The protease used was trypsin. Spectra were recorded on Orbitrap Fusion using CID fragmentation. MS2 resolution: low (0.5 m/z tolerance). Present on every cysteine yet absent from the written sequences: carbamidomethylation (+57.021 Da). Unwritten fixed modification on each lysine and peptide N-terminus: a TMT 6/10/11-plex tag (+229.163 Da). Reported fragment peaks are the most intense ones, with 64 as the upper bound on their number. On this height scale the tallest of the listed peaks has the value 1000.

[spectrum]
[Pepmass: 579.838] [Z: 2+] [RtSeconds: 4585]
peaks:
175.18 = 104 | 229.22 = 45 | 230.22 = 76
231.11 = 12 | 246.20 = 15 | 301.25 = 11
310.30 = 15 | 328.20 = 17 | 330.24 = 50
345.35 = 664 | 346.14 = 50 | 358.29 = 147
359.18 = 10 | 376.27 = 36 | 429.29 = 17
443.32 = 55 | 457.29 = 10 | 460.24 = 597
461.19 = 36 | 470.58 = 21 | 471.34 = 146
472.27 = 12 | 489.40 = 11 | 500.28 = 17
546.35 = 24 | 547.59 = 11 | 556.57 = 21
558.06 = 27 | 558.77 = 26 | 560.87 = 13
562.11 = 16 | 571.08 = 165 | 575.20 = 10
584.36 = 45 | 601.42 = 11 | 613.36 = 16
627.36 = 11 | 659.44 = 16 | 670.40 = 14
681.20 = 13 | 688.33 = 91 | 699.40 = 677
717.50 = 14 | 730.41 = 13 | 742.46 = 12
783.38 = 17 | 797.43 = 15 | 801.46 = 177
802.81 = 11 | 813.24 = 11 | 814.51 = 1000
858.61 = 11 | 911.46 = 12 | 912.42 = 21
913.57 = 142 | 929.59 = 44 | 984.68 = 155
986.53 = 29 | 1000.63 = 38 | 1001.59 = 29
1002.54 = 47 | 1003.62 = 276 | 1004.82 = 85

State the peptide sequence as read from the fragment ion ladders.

Precursor m/z 579.838, charge 2+, neutral mass 1157.661 Da.

Reading the y ions from the C-terminus, with water plus a proton (19.018) as the start:
y1 175.18: +156.16 = R
y3 345.35: +170.17 = a gap, perhaps A + V, or G + L/I
y4 460.24: +114.89 = D
y6 688.33: +228.09 = a gap, perhaps D + L/I, or E + V, or M + P, or N + N
y7 801.46: +113.13 = L/I
The whole peptide (MH+) lies 357.21 above the last y ion, matching Q with the terminal +229.16

Beginning at a proton (1.007), read the b ions from the N-terminus:
b1 358.29: +357.28 = Q with the terminal +229.16
b2 471.34: +113.05 = L/I
b3 584.36: +113.02 = L/I
b4 699.40: +115.04 = D
b5 814.51: +115.11 = D
b6 913.57: +99.06 = V
b7 984.68: +71.11 = A
MH+ less water exceeds the last b ion by 155.98, corresponding to R

Assigned peptide QIIDDVAR, theoretical mass 1157.661 Da. Caveat: nothing in these steps tells L from I.

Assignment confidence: very high
Peak labels: 814.51 [b5], 699.40 [b4], 345.35 [y3], 460.24 [y4], 801.46 [y7], 571.08 [precursor-18^2+], 984.68 [b7], 358.29 [b1], 471.34 [b2], 913.57 [b6], 175.18 [y1], 688.33 [y6], 330.24 [a1], 229.22 [y2-17], 584.36 [b3], 461.19 [y4 isotope], 556.57 [a3], 472.27 [b2 isotope], 359.18 [b1 isotope]